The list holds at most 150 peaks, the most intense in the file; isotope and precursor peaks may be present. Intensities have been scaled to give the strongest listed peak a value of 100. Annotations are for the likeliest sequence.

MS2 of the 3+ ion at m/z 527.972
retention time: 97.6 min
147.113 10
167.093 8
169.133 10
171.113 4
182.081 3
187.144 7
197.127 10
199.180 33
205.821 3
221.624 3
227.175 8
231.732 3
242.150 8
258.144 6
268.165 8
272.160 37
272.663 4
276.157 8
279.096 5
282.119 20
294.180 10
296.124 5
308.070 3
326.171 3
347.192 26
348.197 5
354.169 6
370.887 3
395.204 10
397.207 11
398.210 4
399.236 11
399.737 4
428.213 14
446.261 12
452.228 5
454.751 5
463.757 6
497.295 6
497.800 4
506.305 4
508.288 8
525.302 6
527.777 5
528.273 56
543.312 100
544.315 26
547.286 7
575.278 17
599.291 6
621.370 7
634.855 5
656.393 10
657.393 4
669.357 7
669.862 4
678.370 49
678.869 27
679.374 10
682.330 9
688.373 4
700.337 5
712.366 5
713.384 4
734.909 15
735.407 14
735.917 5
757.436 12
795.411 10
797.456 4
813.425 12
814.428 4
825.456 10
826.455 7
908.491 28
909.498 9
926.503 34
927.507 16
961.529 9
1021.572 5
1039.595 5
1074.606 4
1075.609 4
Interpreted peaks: 147.113 (y1), 276.157 (y2), 347.192 (y3), 446.261 (y4), 543.312 (y5), 272.160 (y5^2+), 656.393 (y6), 757.436 (y7), 961.529 (y9), 1074.606 (y10), 634.855 (y11^2+), 678.370 (y12^2+), 734.909 (y13^2+), 227.175 (b2), 508.288 (b4), 621.370 (b5), 825.456 (b7), 926.503 (b8), 463.757 (b8^2+), 1039.595 (b9), 258.144 (y2-H2O), 525.302 (y5-H2O), 669.357 (y12-H2O^2+), 908.491 (b8-H2O), 454.751 (b8-H2O^2+), 1021.572 (b9-H2O), 199.180 (a2), 169.133 (internal-PV-CO), 171.113 (internal-LG), 197.127 (internal-PV), 268.165 (internal-PVA), 282.119 (internal-SH[+57.0215]), 395.204 (internal-ISH[+57.0215]), 397.207 (internal-PVAE), 272.663 (y5^2+ M+1), 348.197 (y3 M+1), 398.210 (internal-PVAE M+1), 544.315 (y5 M+1), 657.393 (y6 M+1), 669.862 (y12-H2O^2+ M+1), 678.869 (y12^2+ M+1), 679.374 (y12^2+ M+2), 735.407 (y13^2+ M+1), 826.455 (b7 M+1), 909.498 (b8-H2O M+1), 927.507 (b8 M+1), 1075.609 (y10 M+1)
Proposed peptide: LISH[+57.0215]LGFTLPVAEK
Probability: 0.90
Modifications: carbamidomethylation on H4; Formula: C74H120N18O20; Calculated mass: 1580.8926 Da; Bond coverage: 12 of 13; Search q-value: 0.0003; Stretches of unproven order: G6-F7

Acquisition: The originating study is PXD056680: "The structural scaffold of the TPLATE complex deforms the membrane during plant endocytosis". The sample was obtained from Arabidopsis thaliana. Digestion of the proteins employed trypsin.